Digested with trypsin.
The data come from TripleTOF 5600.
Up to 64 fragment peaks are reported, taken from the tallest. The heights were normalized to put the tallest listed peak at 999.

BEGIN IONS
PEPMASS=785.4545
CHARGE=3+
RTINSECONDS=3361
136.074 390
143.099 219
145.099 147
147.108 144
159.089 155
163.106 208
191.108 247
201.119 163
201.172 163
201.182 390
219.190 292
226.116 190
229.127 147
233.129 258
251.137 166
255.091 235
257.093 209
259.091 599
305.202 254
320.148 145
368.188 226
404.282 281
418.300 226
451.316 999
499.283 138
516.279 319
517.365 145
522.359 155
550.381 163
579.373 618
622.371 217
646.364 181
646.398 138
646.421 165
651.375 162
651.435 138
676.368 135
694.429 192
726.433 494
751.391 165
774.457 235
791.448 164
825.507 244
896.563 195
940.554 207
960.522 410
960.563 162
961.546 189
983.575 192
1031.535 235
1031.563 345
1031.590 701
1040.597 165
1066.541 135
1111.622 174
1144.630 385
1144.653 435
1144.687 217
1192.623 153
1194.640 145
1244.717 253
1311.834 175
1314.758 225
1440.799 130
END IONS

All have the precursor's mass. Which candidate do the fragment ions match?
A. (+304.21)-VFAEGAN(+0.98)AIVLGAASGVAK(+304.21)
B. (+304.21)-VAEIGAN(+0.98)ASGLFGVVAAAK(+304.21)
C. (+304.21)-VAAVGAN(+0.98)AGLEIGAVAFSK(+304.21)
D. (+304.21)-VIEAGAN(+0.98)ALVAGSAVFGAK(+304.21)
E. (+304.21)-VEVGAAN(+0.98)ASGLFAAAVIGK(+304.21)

Candidate D. Matching the b and y ions to the spectrum gives 3 for A, 6 for B, 4 for C, 17 for D and 2 for E.

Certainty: very high
Peak labels:
451.316 → y1
522.359 → y2
579.373 → y3
726.433 → y4
825.507 → y5
896.563 → y6
983.575 → y7
1040.597 → y8
1111.622 → y9
404.282 → b1
517.365 → b2
646.398 → b3
774.457 → b5
960.522 → b7
1031.563 → b8
1144.653 → b9
1314.758 → b11
1440.799 → b13-H2O